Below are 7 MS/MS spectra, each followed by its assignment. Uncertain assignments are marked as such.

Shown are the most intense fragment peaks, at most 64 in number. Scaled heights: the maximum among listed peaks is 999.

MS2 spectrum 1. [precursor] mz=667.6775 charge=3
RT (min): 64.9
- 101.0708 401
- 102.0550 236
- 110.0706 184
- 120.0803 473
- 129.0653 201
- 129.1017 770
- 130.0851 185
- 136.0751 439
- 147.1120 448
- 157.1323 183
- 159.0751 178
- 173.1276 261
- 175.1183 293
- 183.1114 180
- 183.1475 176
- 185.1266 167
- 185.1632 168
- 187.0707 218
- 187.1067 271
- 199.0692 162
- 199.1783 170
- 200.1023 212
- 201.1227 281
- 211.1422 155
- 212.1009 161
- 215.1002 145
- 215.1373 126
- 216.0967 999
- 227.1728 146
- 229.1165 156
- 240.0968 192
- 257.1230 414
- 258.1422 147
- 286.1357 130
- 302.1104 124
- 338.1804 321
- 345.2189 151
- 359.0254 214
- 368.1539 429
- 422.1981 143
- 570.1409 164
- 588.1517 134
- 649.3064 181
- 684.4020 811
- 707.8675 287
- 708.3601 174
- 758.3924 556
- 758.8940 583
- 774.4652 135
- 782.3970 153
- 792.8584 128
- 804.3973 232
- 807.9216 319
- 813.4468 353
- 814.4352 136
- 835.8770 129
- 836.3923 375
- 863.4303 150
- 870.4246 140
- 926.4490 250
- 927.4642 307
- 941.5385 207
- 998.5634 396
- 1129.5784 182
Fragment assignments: 101.0708 imm. Q, 102.0550 a(1), 159.0751 a(2), 175.1183 y(1), 187.0707 b(2), 240.0968 b(3)-H2O, 257.1230 GAQ internal, 258.1422 VTG internal, 345.2189 y(3), 368.1539 b(4)-H2O, 684.4020 y(6), 707.8675 y(13)(2+), 758.3924 y(14)(2+), 758.8940 y(14)(2+) iso1, 807.9216 y(15)(2+), 813.4468 y(7), 927.4642 y(18)-NH3(2+), 941.5385 y(8), 998.5634 y(9)
Matches:
1. EGAQVTGLDMGKEPLEVAR as its M+1 isotope (0.99)
Calculated mass: 1999.0044 Da
Share of listed intensity explained: 38%
Source protein: Ubiquinone biosynthesis O-methyltransferase (ubiG, Q9KSJ9)
Residues: 82-100
Measured neutral mass: 2000.011 Da (M+1 peak)

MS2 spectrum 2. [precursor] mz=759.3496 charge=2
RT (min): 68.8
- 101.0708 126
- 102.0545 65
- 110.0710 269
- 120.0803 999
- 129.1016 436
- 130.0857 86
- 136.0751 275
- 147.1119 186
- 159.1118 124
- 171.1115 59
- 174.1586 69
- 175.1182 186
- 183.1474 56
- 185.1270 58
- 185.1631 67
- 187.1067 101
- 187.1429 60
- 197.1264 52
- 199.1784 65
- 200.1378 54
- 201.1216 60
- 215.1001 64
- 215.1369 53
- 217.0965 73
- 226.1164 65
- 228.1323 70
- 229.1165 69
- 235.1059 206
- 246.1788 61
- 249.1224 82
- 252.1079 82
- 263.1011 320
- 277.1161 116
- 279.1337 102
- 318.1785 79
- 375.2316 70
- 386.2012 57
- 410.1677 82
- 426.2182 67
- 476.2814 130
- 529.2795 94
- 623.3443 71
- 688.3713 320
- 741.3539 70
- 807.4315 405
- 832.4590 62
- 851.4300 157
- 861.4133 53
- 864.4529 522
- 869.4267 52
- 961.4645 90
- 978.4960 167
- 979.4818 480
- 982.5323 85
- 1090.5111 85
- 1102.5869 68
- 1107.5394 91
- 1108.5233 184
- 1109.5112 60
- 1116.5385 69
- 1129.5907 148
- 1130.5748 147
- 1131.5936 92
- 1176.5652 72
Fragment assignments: 102.0545 imm. E, 120.0803 imm. F, 175.1182 y(1), 201.1216 TV internal, 235.1059 a(2), 249.1224 FT internal, 263.1011 b(2), 277.1161 FE internal, 375.2316 y(3), 410.1677 b(3), 476.2814 y(4), 623.3443 y(5), 807.4315 y(7), 864.4529 y(8), 961.4645 y(9)-H2O, 979.4818 y(9), 1090.5111 y(10)-H2O, 1108.5233 y(10)
Matches:
1. FDFEN[+0.9840]GPSFTTVR (0.95)
Calculated mass: 1516.6834 Da
Share of listed intensity explained: 46%
Source protein: Transcription antitermination protein RfaH (rfaH, Q9KTB3)
Residues: 59-71
Measured neutral mass: 1516.685 Da

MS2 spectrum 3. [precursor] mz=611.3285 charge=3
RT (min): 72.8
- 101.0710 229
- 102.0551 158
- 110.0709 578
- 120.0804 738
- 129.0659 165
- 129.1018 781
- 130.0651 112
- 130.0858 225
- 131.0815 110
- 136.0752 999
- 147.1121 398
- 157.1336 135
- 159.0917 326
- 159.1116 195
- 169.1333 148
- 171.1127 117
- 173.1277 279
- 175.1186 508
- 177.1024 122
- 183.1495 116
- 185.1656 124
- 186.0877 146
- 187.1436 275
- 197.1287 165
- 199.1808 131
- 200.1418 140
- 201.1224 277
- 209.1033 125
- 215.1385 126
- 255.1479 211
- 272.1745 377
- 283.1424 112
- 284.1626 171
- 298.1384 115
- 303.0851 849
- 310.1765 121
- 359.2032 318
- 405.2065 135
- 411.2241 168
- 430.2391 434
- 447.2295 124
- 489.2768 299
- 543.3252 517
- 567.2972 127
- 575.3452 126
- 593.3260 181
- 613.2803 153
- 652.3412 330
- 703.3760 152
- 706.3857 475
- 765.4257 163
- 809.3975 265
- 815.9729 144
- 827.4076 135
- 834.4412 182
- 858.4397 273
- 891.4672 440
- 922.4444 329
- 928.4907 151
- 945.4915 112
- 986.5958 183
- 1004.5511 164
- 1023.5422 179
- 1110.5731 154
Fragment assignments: 101.0710 imm. Q, 110.0709 imm. H, 136.0752 imm. Y, 175.1186 y(1), 209.1033 b(2), 298.1384 b(6)-H2O(2+), 359.2032 y(3), 405.2065 b(8)-H2O(2+), 430.2391 y(4), 543.3252 y(5), 613.2803 b(6), 706.3857 y(6), 809.3975 b(8)-H2O, 827.4076 b(8), 834.4412 y(7), 891.4672 y(8), 1004.5511 y(9)
Matches:
1. AHGVTM[+15.9949]LTLGQYLAPSR as its M+1 isotope (0.90)
Calculated mass: 1829.9458 Da
Share of listed intensity explained: 35%
Source protein: Lipoyl synthase (lipA, Q9KTF9)
Residues: 254-270
Measured neutral mass: 1830.964 Da (M+1 peak)

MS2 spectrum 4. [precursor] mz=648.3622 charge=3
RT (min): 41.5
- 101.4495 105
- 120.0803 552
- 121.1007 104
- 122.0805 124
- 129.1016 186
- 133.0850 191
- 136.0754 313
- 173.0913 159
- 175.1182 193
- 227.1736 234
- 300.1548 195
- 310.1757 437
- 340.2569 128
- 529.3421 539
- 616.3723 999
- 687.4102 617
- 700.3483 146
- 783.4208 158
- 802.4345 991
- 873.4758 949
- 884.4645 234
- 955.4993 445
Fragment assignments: 173.0913 b(2), 175.1182 y(1), 300.1548 GEL internal, 529.3421 y(5), 616.3723 y(6), 687.4102 y(7), 700.3483 b(7), 802.4345 y(8), 873.4758 y(9), 884.4645 b(9), 955.4993 b(10)
Matches:
1. ATGELVELAALADASGVVVR as its M+2 isotope (0.99)
Calculated mass: 1940.0579 Da
Share of listed intensity explained: 68%
Source protein: Lipoprotein (VC_1267, Q9KSI9)
Residues: 303-322
Measured neutral mass: 1942.065 Da (M+2 peak)

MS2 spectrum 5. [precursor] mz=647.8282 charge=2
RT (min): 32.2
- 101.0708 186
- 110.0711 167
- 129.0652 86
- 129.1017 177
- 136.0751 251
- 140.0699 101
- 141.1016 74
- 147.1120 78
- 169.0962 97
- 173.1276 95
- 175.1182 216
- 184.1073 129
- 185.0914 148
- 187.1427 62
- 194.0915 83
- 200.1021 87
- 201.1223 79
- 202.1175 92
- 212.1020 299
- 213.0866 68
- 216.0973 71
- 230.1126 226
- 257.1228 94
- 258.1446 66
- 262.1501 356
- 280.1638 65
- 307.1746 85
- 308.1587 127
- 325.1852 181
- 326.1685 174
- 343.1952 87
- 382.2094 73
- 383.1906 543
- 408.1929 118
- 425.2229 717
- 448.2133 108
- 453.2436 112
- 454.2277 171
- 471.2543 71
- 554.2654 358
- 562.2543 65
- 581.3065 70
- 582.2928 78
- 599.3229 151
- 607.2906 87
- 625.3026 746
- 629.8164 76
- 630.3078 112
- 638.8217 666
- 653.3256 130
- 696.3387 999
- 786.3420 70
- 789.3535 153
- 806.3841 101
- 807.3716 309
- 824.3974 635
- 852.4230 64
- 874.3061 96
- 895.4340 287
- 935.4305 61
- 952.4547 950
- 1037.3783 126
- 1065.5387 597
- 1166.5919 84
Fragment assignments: 101.0708 a(1), 110.0711 imm. H, 129.0652 GA internal, 175.1182 y(1), 200.1021 AQ internal, 202.1175 a(2), 212.1020 b(2)-H2O, 213.0866 b(2)-NH3, 230.1126 b(2), 257.1228 GAQ internal, 325.1852 b(3)-H2O, 326.1685 b(3)-NH3, 343.1952 b(3), 382.2094 b(4)-H2O, 383.1906 b(4)-NH3, 408.1929 y(3)-NH3, 425.2229 y(3), 453.2436 b(5)-H2O, 454.2277 b(5)-NH3, 471.2543 b(5), 554.2654 y(4), 581.3065 b(6)-H2O, 607.2906 y(5)-H2O, 625.3026 y(5), 638.8217 p-H2O(2+), 653.3256 b(7)-NH3, 696.3387 y(6), 806.3841 y(7)-H2O, 807.3716 y(7)-NH3, 824.3974 y(7), 852.4230 b(9)-H2O, 895.4340 y(8), 935.4305 y(9)-NH3, 952.4547 y(9), 1065.5387 y(10), 1166.5919 y(11)
Matches:
1. QTLGAQAAEPH[+15.9949]R (0.65)
2. QTLGAQAAEP[+15.9949]HR (0.10)
The doubt is over which residue is modified.
Measured neutral mass: 1293.642 Da

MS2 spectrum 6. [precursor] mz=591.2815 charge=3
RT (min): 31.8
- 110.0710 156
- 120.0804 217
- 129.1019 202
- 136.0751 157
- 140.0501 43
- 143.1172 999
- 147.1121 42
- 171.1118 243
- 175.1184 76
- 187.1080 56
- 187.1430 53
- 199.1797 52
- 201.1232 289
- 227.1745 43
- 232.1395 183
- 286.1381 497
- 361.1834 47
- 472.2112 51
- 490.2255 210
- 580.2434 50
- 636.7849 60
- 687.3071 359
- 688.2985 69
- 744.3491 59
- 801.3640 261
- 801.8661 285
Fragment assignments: 143.1172 a(2), 171.1118 b(2), 175.1184 y(1), 232.1395 y(2), 286.1381 b(3), 361.1834 y(3), 472.2112 y(4)-H2O, 490.2255 y(4), 580.2434 y(11)(2+), 636.7849 y(12)(2+), 687.3071 y(13)(2+), 801.3640 y(15)(2+), 801.8661 y(15)(2+) iso1
Matches:
1. GLDITITTTAGTDEEGR plus a sodium ion in place of a proton (+21.982 Da), site not determined (0.90)
Source protein: Large ribosomal subunit protein uL5 (rplE, Q9KNZ6)
Residues: 151-167
Measured neutral mass: 1770.823 Da

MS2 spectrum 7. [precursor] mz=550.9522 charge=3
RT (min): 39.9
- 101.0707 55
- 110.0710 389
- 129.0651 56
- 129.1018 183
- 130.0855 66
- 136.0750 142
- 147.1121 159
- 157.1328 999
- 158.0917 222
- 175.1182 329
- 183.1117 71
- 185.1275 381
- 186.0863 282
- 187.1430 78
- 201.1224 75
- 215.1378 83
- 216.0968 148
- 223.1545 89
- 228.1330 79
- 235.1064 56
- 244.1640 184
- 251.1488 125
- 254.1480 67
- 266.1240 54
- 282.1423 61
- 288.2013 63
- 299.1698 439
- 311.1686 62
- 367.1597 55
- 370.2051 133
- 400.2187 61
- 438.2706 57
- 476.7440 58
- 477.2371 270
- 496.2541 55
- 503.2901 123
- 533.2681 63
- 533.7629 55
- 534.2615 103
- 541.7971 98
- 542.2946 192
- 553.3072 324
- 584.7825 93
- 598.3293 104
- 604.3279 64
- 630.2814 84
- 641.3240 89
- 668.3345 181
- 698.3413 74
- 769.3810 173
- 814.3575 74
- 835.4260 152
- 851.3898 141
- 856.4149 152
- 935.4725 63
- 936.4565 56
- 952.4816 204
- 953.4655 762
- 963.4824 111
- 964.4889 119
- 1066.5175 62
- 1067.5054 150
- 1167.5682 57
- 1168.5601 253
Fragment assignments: 136.0750 imm. Y, 157.1328 a(2), 158.0917 y(1)-NH3, 175.1182 y(1), 185.1275 b(2), 186.0863 NA internal, 187.1430 IT-CO internal, 215.1378 IT internal, 216.0968 TN internal, 228.1330 LN internal, 282.1423 b(3)-NH3, 299.1698 b(3), 370.2051 b(4), 400.2187 NAIT internal, 477.2371 y(8)(2+), 534.2615 y(9)(2+), 553.3072 y(4), 584.7825 y(10)(2+), 641.3240 y(11)(2+), 668.3345 y(5), 769.3810 y(6), 856.4149 y(7), 953.4655 y(8), 1067.5054 y(9), 1167.5682 b(12)-H2O, 1168.5601 y(10)
Matches:
1. ALNAITNPSTN[+0.9840]SYKR (0.99)
Calculated mass: 1649.8373 Da
Share of listed intensity explained: 61%
Source protein: Glutamine synthetase (glnAv, Q9KNJ2)
Residues: 308-322
Measured neutral mass: 1649.835 Da

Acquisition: Organism(s): Vibrio cholerae O1 biovar El Tor str. N16961. Co-immunoprecipitation proteomics to identify proteins binding the small protein VcdP in Vibrio cholerae. Wild-type cells carrying an empty vector control or a SPA-tagged VcdP over-expression plasmid were pulled down with anti-FLAG antibody, in three replicates each. Conditions of this sample: material: cell lysate immunoprecipitate; genotype: wild type with SPA-tagged vcdP over-expression plasmid; treatment: anti-FLAG pull-down; medium: LB; time: mid-log phase. Proteins were subjected to digestion with trypsin. Fragment spectra were generated by HCD and measured on Q Exactive Plus.